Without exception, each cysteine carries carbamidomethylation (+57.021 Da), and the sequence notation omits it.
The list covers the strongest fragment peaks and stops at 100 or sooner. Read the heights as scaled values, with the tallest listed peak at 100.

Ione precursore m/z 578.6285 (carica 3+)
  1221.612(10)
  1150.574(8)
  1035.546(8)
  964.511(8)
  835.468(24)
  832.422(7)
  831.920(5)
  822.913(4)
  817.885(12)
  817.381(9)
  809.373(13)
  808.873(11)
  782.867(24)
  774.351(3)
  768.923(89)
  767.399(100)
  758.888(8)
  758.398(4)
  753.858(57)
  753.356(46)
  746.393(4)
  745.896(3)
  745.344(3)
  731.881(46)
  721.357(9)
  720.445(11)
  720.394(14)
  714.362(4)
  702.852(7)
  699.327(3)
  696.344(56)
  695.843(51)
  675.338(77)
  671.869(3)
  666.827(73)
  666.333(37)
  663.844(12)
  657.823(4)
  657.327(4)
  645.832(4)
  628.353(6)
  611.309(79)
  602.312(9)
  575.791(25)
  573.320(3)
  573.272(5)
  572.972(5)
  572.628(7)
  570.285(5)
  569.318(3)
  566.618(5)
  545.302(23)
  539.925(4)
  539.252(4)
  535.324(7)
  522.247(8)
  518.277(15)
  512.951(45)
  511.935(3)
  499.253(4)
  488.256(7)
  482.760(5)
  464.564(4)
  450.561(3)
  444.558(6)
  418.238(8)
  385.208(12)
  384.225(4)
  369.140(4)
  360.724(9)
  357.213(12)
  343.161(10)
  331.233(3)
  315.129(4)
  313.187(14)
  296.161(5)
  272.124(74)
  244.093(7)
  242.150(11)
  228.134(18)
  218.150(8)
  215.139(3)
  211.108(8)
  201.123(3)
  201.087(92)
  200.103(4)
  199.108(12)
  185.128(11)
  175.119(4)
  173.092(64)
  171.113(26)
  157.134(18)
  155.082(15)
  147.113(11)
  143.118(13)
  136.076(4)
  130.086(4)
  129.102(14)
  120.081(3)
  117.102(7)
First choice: AEALQADAEDGKGFLAK 99%
Modified residues: none; Matched intensity: 57%
Identified fragments:
* 767.399 = y15^2+
* 201.087 = b2
* 611.309 = y12^2+
* 675.338 = y13^2+
* 272.124 = b3
* 666.827 = y13-NH3^2+
* 173.092 = a2
* 731.881 = y14^2+
* 666.333 = y13-H2O^2+
* 575.791 = y11^2+
* 835.468 = y8
* 157.134 = internal AL-CO
* 518.277 = y10^2+
* 129.102 = y1-H2O
* 313.187 = internal ALQ
* 357.213 = a4
* 385.208 = b4
* 185.128 = internal AL
* 147.113 = y1
* 242.150 = internal LQ
* 720.445 = y7
* 1221.612 = y12
* 360.724 = y7^2+
* 1150.574 = y11
* 218.150 = y2
* 758.888 = y15-NH3^2+
* 418.238 = y8^2+
* 1035.546 = y10
* 964.511 = y9
* 488.256 = y14^3+
* 572.628 = parent-H2O^3+
* 832.422 = y16^2+ iso1
* 535.324 = y5
* 831.920 = y16^2+
* 482.760 = y9^2+
* 758.398 = y15-H2O^2+
* 384.225 = internal ALQA
* 315.129 = internal QAD
* 200.103 = internal QA
* 822.913 = y16-H2O^2+
* 130.086 = y1-NH3
* 201.123 = y2-NH3
* 511.935 = y15^3+
* 331.233 = y3
* 120.081 = imm. F
* 699.327 = b7

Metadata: Fragmentation mode: HCD. No biological sample was used; the peptides were synthesised.